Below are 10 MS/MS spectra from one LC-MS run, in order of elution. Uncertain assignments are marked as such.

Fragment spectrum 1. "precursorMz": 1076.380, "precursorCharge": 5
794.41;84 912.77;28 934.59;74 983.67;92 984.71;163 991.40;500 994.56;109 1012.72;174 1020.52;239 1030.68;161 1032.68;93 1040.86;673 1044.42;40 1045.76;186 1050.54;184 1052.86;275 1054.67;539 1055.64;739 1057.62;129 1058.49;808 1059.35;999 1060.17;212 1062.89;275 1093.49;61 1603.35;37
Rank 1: not identified

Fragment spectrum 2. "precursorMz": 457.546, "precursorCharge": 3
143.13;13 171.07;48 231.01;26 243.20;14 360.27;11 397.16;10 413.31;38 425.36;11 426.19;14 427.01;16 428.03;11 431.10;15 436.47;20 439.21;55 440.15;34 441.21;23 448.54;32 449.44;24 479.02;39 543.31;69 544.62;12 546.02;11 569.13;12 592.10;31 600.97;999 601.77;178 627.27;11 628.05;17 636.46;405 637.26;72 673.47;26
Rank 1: VADEMFNNM[+15.9949]KR (confidence 85%) / VADEM[+15.9949]FNNMKR (confidence 10%)
Too few site-determining ions to place the modification firmly.
Modified residues: oxidation on M9
Theoretical neutral mass: 1369.6119 Da
Backbone bonds with an ion: 5 of 10
Fragment annotation, taking the likeliest candidate:
m/z 171.07: b2
m/z 413.31: y6 2+
m/z 479.02: y7 2+
m/z 543.31: y8 2+
m/z 600.97: y9 2+
m/z 636.46: y10 2+

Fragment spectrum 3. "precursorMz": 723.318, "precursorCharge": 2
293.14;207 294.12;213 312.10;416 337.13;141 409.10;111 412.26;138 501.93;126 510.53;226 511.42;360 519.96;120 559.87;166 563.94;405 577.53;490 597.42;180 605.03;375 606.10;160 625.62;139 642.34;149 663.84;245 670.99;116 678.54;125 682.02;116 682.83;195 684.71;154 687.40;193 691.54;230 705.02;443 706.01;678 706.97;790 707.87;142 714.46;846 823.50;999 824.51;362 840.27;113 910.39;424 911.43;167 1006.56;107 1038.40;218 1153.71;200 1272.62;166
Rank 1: unassigned

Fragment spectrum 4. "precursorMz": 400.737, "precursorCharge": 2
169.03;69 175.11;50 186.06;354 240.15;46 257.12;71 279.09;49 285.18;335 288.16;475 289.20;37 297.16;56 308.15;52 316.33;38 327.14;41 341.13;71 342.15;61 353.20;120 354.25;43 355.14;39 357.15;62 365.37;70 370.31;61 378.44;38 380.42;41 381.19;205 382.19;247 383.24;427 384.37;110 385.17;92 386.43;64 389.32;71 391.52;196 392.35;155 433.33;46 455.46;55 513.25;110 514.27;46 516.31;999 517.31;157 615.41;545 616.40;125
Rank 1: ANVLDLR (confidence 85%) / other (confidence 15%)
Modified residues: none
Theoretical neutral mass: 799.4552 Da
Backbone bonds with an ion: 4 of 6
Fragment annotation:
m/z 169.03: b2-NH3
m/z 175.11: y1
m/z 186.06: b2
m/z 257.12: a3
m/z 285.18: b3
m/z 288.16: y2
m/z 308.15: y5 2+
m/z 381.19: b4-NH3
m/z 391.52: precursor-H2O 2+
m/z 513.25: b5
m/z 514.27: b5 isotope
m/z 516.31: y4
m/z 517.31: y4 isotope
m/z 615.41: y5
m/z 616.40: y5 isotope

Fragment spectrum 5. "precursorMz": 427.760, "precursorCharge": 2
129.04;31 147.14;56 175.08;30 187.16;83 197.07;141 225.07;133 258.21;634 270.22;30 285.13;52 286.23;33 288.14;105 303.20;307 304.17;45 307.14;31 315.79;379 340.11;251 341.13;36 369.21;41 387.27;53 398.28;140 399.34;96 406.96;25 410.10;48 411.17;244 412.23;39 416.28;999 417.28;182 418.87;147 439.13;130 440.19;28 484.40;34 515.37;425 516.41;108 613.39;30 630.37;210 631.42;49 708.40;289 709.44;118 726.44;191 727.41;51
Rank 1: [-17.0265]-QIDVLRK (confidence 95%)
Modified residues: cyclisation to pyroglutamate on the N-terminus
Theoretical neutral mass: 853.5022 Da
Backbone bonds with an ion: 5 of 6
Fragment annotation:
m/z 129.04: y1-H2O
m/z 147.14: y1
m/z 197.07: a2
m/z 225.07: b2
m/z 258.21: y4 2+
m/z 285.13: y2-H2O
m/z 303.20: y2
m/z 315.79: y5 2+
m/z 340.11: b3
m/z 398.28: y3-H2O
m/z 411.17: a4
m/z 416.28: y3
m/z 417.28: y3 isotope
m/z 418.87: precursor-H2O 2+
m/z 439.13: b4
m/z 440.19: b4 isotope
m/z 515.37: y4
m/z 516.41: y4 isotope
m/z 613.39: y5-NH3
m/z 630.37: y5
m/z 631.42: y5 isotope
m/z 708.40: b6
m/z 709.44: b6 isotope
m/z 726.44: y6-NH3
m/z 727.41: y6-NH3 isotope

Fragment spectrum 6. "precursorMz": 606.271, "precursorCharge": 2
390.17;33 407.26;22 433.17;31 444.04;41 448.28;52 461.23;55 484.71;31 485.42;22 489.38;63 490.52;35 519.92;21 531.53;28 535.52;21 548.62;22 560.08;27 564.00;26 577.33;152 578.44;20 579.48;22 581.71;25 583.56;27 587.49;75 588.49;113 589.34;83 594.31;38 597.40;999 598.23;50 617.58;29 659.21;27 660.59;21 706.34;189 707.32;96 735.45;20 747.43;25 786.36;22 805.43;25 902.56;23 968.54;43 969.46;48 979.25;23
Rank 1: QDYVEESWR (confidence 95%)
Modified residues: none
Theoretical neutral mass: 1210.5255 Da
Backbone bonds with an ion: 5 of 8
Fragment annotation:
m/z 390.17: b3-NH3
m/z 407.26: b3
m/z 448.28: y3
m/z 489.38: b4-NH3
m/z 577.33: y4
m/z 578.44: y4 isotope
m/z 597.40: precursor-H2O 2+
m/z 706.34: y5
m/z 707.32: y5 isotope
m/z 747.43: b6-NH3
m/z 805.43: y6
m/z 968.54: y7

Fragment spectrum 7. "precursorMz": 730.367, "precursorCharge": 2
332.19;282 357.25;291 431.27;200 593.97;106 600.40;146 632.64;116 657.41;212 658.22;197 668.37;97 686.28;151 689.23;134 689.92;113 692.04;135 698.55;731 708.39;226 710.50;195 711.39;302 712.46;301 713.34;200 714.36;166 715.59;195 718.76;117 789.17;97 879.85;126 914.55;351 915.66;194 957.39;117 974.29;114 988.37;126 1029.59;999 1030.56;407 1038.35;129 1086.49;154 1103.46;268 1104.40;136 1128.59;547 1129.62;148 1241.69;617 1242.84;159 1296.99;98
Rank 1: AM[+15.9949]IVDWQNEPIK (confidence 99%)
Modified residues: oxidation on M2
Theoretical neutral mass: 1458.7177 Da
Backbone bonds with an ion: 6 of 11
Fragment annotation:
m/z 332.19: b3
m/z 357.25: y3
m/z 431.27: b4
m/z 600.40: y5
m/z 710.50: y6-H2O
m/z 711.39: y6-NH3
m/z 914.55: y7
m/z 915.66: y7 isotope
m/z 957.39: b8-NH3
m/z 1029.59: y8
m/z 1030.56: y8 isotope
m/z 1086.49: b9-NH3
m/z 1103.46: b9
m/z 1104.40: b9 isotope
m/z 1128.59: y9
m/z 1129.62: y9 isotope
m/z 1241.69: y10
m/z 1242.84: y10 isotope

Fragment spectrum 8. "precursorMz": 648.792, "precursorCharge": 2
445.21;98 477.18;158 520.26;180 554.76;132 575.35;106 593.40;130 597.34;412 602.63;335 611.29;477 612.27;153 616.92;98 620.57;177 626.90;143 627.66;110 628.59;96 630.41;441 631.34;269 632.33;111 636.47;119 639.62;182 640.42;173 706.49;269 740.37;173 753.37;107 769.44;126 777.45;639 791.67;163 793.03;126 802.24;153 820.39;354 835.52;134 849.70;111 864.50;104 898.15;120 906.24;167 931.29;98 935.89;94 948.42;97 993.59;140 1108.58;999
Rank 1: AYLENWSEDIG (confidence 95%)
Modified residues: none
Theoretical neutral mass: 1295.5670 Da
Backbone bonds with an ion: 6 of 10
Fragment annotation:
m/z 477.18: b4
m/z 520.26: y5
m/z 706.49: y6
m/z 777.45: b6
m/z 820.39: y7
m/z 864.50: b7
m/z 993.59: b8
m/z 1108.58: b9

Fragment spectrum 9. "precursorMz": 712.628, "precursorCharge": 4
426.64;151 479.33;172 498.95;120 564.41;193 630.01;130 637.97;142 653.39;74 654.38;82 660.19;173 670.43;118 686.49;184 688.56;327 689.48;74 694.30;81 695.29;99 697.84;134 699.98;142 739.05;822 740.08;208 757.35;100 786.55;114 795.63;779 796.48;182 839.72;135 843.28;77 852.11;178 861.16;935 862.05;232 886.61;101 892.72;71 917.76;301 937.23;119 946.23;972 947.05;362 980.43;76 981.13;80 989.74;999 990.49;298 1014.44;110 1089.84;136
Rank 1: TALQNASSIAGLMLTTEAMISEIPEKK (confidence 85%) / other (confidence 15%)
Modified residues: none
Theoretical neutral mass: 2846.4769 Da
Backbone bonds with an ion: 9 of 26
Fragment annotation:
m/z 630.01: b13 2+
m/z 637.97: y11 2+
m/z 686.49: b14 2+ or b7
m/z 688.56: y12 2+
m/z 739.05: y13 2+
m/z 786.55: y14-H2O 2+
m/z 795.63: y14 2+
m/z 852.11: b17 2+ or y15-H2O 2+
m/z 861.16: y15 2+
m/z 886.61: b9
m/z 892.72: y25 3+
m/z 917.76: y16 2+
m/z 937.23: y17-H2O 2+
m/z 946.23: y17 2+
m/z 1014.44: b11

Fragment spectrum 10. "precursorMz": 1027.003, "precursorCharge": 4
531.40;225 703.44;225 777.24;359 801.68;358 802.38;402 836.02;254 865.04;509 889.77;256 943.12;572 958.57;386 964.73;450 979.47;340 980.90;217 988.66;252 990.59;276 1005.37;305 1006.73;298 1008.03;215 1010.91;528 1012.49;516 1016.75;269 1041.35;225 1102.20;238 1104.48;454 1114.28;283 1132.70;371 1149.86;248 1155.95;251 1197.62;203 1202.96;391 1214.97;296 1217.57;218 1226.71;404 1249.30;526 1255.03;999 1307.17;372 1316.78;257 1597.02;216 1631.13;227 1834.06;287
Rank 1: none found

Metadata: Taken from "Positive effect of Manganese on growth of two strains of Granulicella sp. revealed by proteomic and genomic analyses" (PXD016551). The sample comes from Granulicella sp. Recorded for this sample: strain: WH15; genome: CP042596; material: cells (cytosolic protein extract); time: day 4 of growth; medium: PSYL5 medium. For digestion, trypsin was used. Instrument used: LTQ Orbitrap Velos. Fragmentation used: CID. MS2 resolution: low (0.5 m/z tolerance).